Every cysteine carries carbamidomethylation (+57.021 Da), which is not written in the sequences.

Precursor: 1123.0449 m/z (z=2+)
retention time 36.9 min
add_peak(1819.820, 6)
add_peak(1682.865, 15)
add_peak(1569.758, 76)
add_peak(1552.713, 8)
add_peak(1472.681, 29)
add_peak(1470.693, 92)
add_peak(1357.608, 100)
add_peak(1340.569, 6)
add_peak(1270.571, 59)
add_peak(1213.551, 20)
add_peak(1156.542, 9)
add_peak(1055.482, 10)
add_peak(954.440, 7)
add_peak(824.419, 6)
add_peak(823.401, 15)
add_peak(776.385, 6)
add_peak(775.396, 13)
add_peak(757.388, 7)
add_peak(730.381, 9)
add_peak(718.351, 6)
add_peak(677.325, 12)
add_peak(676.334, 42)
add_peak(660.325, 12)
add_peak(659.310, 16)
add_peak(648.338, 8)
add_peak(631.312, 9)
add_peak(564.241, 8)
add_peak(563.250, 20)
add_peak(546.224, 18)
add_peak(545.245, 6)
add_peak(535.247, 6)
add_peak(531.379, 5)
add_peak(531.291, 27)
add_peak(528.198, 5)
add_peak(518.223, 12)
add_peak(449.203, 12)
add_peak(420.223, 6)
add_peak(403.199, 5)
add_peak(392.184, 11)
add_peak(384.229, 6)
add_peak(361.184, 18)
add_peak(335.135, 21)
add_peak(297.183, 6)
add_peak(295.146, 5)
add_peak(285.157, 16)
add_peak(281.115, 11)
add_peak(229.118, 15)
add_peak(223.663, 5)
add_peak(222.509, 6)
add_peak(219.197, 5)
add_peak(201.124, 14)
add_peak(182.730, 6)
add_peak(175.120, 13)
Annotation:
1357.608	y13
1470.693	y14
1569.758	y15
1270.571	y12
676.334	b6
531.291	y5
335.135	int YGN
563.250	b5
1213.551	y11
546.224	b5-NH3
361.184	y3
285.157	int GNI
659.310	b6-NH3
823.401	y7
229.118	b2
1682.865	y16
201.124	a2
175.120	y1
775.396	b7
660.325	y6
449.203	b4
392.184	b3
1055.482	y9
1156.542	y10
648.338	a6
1552.713	y15-NH3
954.440	y8
757.388	b7-H2O
776.385	y15-H2O++
1340.569	y13-NH3
545.245	b5-H2O
Rank 1: DLYGNIVLSGGTTMYEGIGER
Match confidence: confident, 99%
Also possible: none found
Elemental formula: C97H153N25O34S
Calculated monoisotopic mass: 2244.0732 Da
Matched intensity: 81%
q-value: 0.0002
Stretches of unproven order: D1-L2, G17-I18, G19-E20

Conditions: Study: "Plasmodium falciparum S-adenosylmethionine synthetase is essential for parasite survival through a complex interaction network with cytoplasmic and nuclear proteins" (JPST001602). Experimental condition: organism: Plasmodium falciparum; strain: NF54; extract: streptavidin pull-down of biotinylated proteins; method: nanoLC-MS/MS Orbitrap Exploris 480 DDA positive mode. Proteolysis was carried out with trypsin. The method of fragmentation was HCD.